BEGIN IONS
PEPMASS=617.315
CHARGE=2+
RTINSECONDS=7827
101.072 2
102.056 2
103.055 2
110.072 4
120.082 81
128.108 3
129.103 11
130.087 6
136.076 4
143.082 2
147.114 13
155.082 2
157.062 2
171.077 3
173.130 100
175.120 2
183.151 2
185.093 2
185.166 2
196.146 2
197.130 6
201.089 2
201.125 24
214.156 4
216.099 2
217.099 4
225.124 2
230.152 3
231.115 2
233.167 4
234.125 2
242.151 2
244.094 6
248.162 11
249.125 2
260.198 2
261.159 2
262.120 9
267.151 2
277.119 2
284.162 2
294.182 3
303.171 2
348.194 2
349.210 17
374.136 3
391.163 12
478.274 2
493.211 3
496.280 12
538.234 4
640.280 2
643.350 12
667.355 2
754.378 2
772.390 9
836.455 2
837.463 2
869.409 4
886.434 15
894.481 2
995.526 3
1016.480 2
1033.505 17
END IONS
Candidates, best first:
* SLFNEFFTTK	0.99
PTMs: none; Matched intensity: 83%; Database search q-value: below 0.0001; Organism: Candida albicans; Stretches of unproven order: S1-L2
Annotated peaks:
102.056 → immonium E
120.082 → immonium F
129.103 → y1-H2O
130.087 → y1-NH3
147.114 → y1
173.130 → a2
201.125 → b2
216.099 → internal NE-CO
230.152 → y2-H2O
231.115 → internal FT-H2O
233.167 → internal LF-CO
234.125 → internal FN-CO
244.094 → internal NE
248.162 → y2
249.125 → internal FT
261.159 → internal LF
262.120 → internal FN
277.119 → internal EF
348.194 → b3
349.210 → y3
391.163 → internal FNE
478.274 → y4-H2O
496.280 → y4
538.234 → internal FNEF
643.350 → y5
754.378 → y6-H2O
772.390 → y6
869.409 → y7-NH3
886.434 → y7
1016.480 → y8-NH3
1033.505 → y8

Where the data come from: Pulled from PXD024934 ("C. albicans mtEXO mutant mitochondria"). Taxon: Candida albicans. Sample details: material: isolated mitochondria; extract: FASP trypsin digest. The proteins were cleaved with trypsin. Spectra were acquired by HCD fragmentation; the instrument was LTQ Orbitrap Elite.